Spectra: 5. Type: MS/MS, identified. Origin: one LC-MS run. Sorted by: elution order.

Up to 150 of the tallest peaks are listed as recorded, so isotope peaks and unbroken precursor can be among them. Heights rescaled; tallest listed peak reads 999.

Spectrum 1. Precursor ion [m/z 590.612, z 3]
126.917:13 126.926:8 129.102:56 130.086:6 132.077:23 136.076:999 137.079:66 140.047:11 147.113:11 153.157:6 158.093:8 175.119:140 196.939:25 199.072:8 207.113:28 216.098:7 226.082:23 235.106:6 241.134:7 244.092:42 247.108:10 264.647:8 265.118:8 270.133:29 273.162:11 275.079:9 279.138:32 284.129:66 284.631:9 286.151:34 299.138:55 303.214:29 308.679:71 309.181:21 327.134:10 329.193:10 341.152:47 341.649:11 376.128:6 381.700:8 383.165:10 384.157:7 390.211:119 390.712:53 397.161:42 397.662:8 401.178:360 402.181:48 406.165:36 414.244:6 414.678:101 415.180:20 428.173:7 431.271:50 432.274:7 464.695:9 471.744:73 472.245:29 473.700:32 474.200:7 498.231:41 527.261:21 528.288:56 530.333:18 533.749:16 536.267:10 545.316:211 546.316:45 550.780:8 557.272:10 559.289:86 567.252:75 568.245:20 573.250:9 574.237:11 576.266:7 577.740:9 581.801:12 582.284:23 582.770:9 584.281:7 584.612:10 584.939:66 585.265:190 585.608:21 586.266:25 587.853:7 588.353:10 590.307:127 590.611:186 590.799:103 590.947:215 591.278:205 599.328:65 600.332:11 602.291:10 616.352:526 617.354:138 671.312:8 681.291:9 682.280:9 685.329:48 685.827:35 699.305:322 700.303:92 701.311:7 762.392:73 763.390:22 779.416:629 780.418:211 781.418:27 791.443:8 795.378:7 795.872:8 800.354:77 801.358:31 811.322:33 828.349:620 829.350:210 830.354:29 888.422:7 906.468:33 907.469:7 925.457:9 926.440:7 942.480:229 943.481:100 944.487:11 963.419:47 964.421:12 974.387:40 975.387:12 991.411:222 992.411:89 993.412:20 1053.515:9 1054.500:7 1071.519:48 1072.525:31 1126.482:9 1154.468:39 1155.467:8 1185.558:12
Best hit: REDPSNEYYANQKR
Certainty: very high, 99%
Calculated monoisotopic mass: 1768.8129 Da; Stretches of unproven order: R1-E2
Fragment assignments: 175.12 y1+ | 303.21 y2+ | 431.27 y3+ | 545.32 y4+ | 273.16 y4++ | 616.35 y5+ | 308.68 y5++ | 779.42 y6+ | 390.21 y6++ | 942.48 y7+ | 471.74 y7++ | 1071.52 y8+ | 536.27 y8++ | 1185.56 y9+ | 685.33 y11++ | 286.15 b2+ | 401.18 b3+ | 498.23 b4+ | 585.27 b5+ | 699.31 b6+ | 828.35 b7+ | 414.68 b7++ | 991.41 b8+ | 1154.47 b9+ | 577.74 b9++ | 158.09 y1-NH3+ | 414.24 y3-NH3+ | 528.29 y4-NH3+ | 264.65 y4-NH3++ | 599.33 y5-NH3+ | 762.39 y6-NH3+ | 381.70 y6-NH3++ | 925.46 y7-NH3+ | 1053.52 y8-H2O+ | 1054.50 y8-NH3+ | 527.26 y8-H2O++ | 584.28 y9-H2O++ | 383.17 b3-H2O+ | 567.25 b5-H2O+ | 284.13 b5-H2O++ | 681.29 b6-H2O+ | 682.28 b6-NH3+ | 341.15 b6-H2O++ | 811.32 b7-NH3+ | 406.17 b7-NH3++ | 974.39 b8-NH3+ | 671.31 a6+ | 800.35 a7+ | 963.42 a8+ | 1126.48 a9+ | 584.61 precursor-H2O+++ | 584.94 precursor-NH3+++ | 590.61 precursor+++ | 207.11 int(YA-CO) | 216.10 int(NE-CO) | 226.08 int(NE-H2O) | 235.11 int(YA) | 244.09 int(NE) | 299.14 int(YY-CO) | 327.13 int(YY) | 136.08 immonium Y | 137.08 immonium Y isotope | 284.63 b5-H2O++ isotope | 309.18 y5++ isotope | 390.71 y6++ isotope | 402.18 b3+ isotope | 415.18 b7++ isotope | 432.27 y3+ isotope | 472.25 y7++ isotope | 546.32 y4+ isotope | 586.27 b5+ isotope | 590.95 precursor+++ isotope | 591.28 precursor+++ 2nd isotope | 600.33 y5-NH3+ isotope | 617.35 y5+ isotope | 685.83 y11++ isotope | 700.30 b6+ isotope | 701.31 b6+ 2nd isotope | 763.39 y6-NH3+ isotope | 780.42 y6+ isotope | 781.42 y6+ 2nd isotope | 801.36 a7+ isotope | 829.35 b7+ isotope | 830.35 b7+ 2nd isotope | 943.48 y7+ isotope | 944.49 y7+ 2nd isotope | 964.42 a8+ isotope | 975.39 b8-NH3+ isotope | 992.41 b8+ isotope | 993.41 b8+ 2nd isotope | 1072.53 y8+ isotope | 1155.47 b9+ isotope

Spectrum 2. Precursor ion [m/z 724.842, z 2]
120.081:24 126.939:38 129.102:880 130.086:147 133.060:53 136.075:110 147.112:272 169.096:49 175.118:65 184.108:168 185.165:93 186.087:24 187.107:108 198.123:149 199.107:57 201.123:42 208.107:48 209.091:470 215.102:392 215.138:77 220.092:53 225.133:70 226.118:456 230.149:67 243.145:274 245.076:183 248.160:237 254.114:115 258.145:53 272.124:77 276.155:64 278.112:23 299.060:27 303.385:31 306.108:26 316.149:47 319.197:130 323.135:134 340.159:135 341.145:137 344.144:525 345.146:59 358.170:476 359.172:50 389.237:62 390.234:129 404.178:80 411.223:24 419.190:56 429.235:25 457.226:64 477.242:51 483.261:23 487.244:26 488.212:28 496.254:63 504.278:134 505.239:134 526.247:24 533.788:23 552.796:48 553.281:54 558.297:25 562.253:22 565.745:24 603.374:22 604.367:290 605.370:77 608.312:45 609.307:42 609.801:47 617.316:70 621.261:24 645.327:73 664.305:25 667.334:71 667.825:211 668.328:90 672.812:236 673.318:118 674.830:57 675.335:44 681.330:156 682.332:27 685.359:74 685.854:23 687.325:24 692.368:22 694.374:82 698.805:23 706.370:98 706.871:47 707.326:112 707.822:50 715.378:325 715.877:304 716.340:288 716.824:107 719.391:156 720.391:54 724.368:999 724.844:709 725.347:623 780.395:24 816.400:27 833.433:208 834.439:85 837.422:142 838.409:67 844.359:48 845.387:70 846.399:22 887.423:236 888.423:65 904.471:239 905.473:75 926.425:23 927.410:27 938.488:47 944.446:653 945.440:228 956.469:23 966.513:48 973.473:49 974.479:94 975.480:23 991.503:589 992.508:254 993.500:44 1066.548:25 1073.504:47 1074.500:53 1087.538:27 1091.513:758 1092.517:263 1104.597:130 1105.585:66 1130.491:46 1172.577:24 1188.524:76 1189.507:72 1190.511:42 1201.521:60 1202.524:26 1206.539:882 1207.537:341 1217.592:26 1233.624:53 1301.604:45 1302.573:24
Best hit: NKDFGYGYNAATK
Certainty: very high, 99%
Calculated monoisotopic mass: 1447.6732 Da; Stretches of unproven order: Y6-G7
Fragment assignments: 147.11 y1+ | 248.16 y2+ | 319.20 y3+ | 390.23 y4+ | 504.28 y5+ | 667.33 y6+ | 887.42 y8+ | 944.45 y9+ | 1091.51 y10+ | 1206.54 y11+ | 667.83 y12++ | 243.15 b2+ | 358.17 b3+ | 505.24 b4+ | 1130.49 b10+ | 565.75 b10++ | 1201.52 b11+ | 1302.57 b12+ | 129.10 y1-H2O+ | 130.09 y1-NH3+ | 230.15 y2-H2O+ | 1073.50 y10-H2O+ | 1188.52 y11-H2O+ | 1189.51 y11-NH3+ | 225.13 b2-H2O+ | 226.12 b2-NH3+ | 340.16 b3-H2O+ | 341.15 b3-NH3+ | 488.21 b4-NH3+ | 477.24 a4+ | 724.84 precursor++ | 186.09 int(NA) | 278.11 int(YN) | 120.08 immonium F | 136.08 immonium Y | 359.17 b3+ isotope | 668.33 y12++ isotope | 725.35 precursor++ isotope | 888.42 y8+ isotope | 1074.50 y10-H2O+ isotope | 1092.52 y10+ isotope | 1190.51 y11-NH3+ isotope | 1202.52 b11+ isotope | 1207.54 y11+ isotope

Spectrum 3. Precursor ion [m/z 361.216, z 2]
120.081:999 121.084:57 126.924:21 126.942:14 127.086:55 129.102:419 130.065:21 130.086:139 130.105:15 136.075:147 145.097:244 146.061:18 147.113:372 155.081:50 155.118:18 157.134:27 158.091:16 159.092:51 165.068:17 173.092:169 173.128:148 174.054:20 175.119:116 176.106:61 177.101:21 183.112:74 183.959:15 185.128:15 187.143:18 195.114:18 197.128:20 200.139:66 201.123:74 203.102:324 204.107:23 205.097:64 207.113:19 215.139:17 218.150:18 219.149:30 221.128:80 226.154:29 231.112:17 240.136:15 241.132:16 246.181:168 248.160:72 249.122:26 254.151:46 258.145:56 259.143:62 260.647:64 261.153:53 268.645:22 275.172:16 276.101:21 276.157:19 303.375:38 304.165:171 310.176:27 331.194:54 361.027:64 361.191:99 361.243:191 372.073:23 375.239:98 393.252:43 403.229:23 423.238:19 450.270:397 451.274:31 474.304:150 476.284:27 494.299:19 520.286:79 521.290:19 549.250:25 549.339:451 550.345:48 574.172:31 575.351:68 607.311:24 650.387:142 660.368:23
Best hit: ATVGFVK
Certainty: very high, 99%
Calculated monoisotopic mass: 720.4170 Da; Stretches of unproven order: none
Fragment assignments: 147.11 y1+ | 246.18 y2+ | 393.25 y3+ | 450.27 y4+ | 549.34 y5+ | 275.17 y5++ | 650.39 y6+ | 173.09 b2+ | 129.10 y1-H2O+ | 130.09 y1-NH3+ | 375.24 y3-H2O+ | 155.08 b2-H2O+ | 254.15 b3-H2O+ | 145.10 a2+ | 173.13 int(TV-CO) | 177.10 int(GF-CO) | 183.11 int(TV-H2O) | 201.12 int(TV) | 205.10 int(GF) | 240.14 int(TVG-H2O) | 258.15 int(TVG) | 304.17 int(VGF) | 120.08 immonium F | 121.08 immonium F isotope | 130.11 y1-H2O+ isotope | 451.27 y4+ isotope | 550.35 y5+ isotope

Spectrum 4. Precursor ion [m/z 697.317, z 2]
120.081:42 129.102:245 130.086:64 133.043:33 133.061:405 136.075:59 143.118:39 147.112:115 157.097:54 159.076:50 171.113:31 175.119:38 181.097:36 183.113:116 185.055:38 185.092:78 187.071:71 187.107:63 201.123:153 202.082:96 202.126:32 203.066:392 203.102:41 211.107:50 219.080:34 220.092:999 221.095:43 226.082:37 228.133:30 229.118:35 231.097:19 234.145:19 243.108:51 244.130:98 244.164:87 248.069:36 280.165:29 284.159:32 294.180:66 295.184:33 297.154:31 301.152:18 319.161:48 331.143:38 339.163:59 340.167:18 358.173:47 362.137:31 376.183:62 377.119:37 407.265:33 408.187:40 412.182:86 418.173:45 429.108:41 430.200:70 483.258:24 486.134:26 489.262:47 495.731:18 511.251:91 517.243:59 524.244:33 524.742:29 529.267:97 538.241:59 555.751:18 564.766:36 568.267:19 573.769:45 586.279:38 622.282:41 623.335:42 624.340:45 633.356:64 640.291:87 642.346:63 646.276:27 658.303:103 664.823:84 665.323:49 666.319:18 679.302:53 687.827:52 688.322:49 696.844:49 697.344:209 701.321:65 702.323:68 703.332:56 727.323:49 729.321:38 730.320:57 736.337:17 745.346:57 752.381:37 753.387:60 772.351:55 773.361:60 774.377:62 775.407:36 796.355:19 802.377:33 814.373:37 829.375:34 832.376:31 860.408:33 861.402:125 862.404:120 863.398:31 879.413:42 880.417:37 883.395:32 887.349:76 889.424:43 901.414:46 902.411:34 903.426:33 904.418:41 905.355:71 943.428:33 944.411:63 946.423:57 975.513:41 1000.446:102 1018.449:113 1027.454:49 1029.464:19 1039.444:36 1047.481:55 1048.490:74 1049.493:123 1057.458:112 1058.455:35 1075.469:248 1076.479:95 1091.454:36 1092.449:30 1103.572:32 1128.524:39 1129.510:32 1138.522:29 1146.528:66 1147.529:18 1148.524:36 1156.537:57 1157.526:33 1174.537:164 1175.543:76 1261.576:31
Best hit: EGKDVESC[Carbamidomethyl]LGVSN
Certainty: very high, 99%
Calculated monoisotopic mass: 1392.6191 Da; Stretches of unproven order: E1-G2, K3-E6, S7-C8
Fragment assignments: 133.06 y1+ | 220.09 y2+ | 319.16 y3+ | 376.18 y4+ | 489.26 y5+ | 187.07 b2+ | 658.30 b6+ | 1018.45 b9+ | 1075.47 b10+ | 538.24 b10++ | 1174.54 b11+ | 1261.58 b12+ | 202.08 y2-H2O+ | 203.07 y2-NH3+ | 301.15 y3-H2O+ | 358.17 y4-H2O+ | 946.42 y9-H2O+ | 297.15 b3-H2O+ | 412.18 b4-H2O+ | 511.25 b5-H2O+ | 640.29 b6-H2O+ | 727.32 b7-H2O+ | 887.35 b8-H2O+ | 1000.45 b9-H2O+ | 1057.46 b10-H2O+ | 1156.54 b11-H2O+ | 622.28 b12-H2O++ | 159.08 a2+ | 1047.48 a10+ | 129.10 int(GV-CO) | 143.12 int(LG-CO) | 157.10 int(GV) | 171.11 int(LG) | 187.11 int(VS) | 201.12 int(VE-CO) | 211.11 int(VE-H2O) | 229.12 int(VE) | 244.13 int(KD) | 248.07 int(SC[Carbamidomethyl]) | 331.14 int(C[Carbamidomethyl]LG) | 418.17 int(SC[Carbamidomethyl]LG) | 133.04 immonium C(cam) | 202.13 int(VE-CO) isotope | 221.10 y2+ isotope | 1058.46 b10-H2O+ isotope | 1076.48 b10+ isotope | 1175.54 b11+ isotope

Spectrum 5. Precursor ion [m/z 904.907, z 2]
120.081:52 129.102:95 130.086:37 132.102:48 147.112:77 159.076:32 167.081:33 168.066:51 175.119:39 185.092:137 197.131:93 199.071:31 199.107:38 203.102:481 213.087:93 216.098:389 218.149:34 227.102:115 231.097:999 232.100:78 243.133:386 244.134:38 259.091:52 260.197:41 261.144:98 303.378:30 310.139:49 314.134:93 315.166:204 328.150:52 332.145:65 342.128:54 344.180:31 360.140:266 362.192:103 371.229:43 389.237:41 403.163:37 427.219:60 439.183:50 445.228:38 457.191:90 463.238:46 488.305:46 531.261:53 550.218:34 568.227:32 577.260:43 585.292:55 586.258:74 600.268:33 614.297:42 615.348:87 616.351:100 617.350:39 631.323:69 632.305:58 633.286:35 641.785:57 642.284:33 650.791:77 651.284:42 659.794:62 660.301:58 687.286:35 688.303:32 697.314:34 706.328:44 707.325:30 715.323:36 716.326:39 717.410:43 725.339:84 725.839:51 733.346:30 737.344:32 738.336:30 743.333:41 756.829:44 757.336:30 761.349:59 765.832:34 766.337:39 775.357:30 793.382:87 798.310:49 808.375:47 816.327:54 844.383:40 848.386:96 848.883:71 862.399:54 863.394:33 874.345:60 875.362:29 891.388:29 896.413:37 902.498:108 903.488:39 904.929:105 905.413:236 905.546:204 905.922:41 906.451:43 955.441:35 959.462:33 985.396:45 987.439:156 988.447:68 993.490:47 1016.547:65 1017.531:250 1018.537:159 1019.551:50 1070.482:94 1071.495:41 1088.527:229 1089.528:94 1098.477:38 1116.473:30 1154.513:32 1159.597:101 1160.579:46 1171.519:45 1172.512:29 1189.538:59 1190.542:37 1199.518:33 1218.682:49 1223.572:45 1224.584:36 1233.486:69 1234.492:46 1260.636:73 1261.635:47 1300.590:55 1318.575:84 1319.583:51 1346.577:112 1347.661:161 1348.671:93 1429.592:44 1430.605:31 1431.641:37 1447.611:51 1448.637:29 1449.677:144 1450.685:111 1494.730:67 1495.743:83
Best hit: TEEPETEKC[Carbamidomethyl]ELTTEL
Certainty: very high, 99%
Calculated monoisotopic mass: 1807.8033 Da; Stretches of unproven order: T1-E2, K8-E10
Fragment assignments: 132.10 y1+ | 261.14 y2+ | 362.19 y3+ | 463.24 y4+ | 993.49 y8+ | 1223.57 y10+ | 1449.68 y12+ | 725.34 y12++ | 231.10 b2+ | 360.14 b3+ | 457.19 b4+ | 687.29 b6+ | 816.33 b7+ | 1233.49 b10+ | 1346.58 b11+ | 1447.61 b12+ | 243.13 y2-H2O+ | 344.18 y3-H2O+ | 445.23 y4-H2O+ | 1431.64 y12-H2O+ | 716.33 y12-H2O++ | 213.09 b2-H2O+ | 342.13 b3-H2O+ | 439.18 b4-H2O+ | 568.23 b5-H2O+ | 798.31 b7-H2O+ | 1429.59 b12-H2O+ | 765.83 b13-H2O++ | 766.34 b13-NH3++ | 203.10 a2+ | 332.15 a3+ | 1318.58 a11+ | 199.11 int(EP-CO) | 227.10 int(EP) | 259.09 int(EE) | 310.14 int(PET-H2O) | 328.15 int(PET) | 403.16 int(C[Carbamidomethyl]EL) | 531.26 int(KC[Carbamidomethyl]EL) | 232.10 b2+ isotope | 244.13 y2-H2O+ isotope | 725.84 y12++ isotope | 1224.58 y10+ isotope | 1234.49 b10+ isotope | 1319.58 a11+ isotope | 1430.61 b12-H2O+ isotope | 1450.69 y12+ isotope

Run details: The peptides result from digestion with trypsin. Ion dissociation was performed by HCD.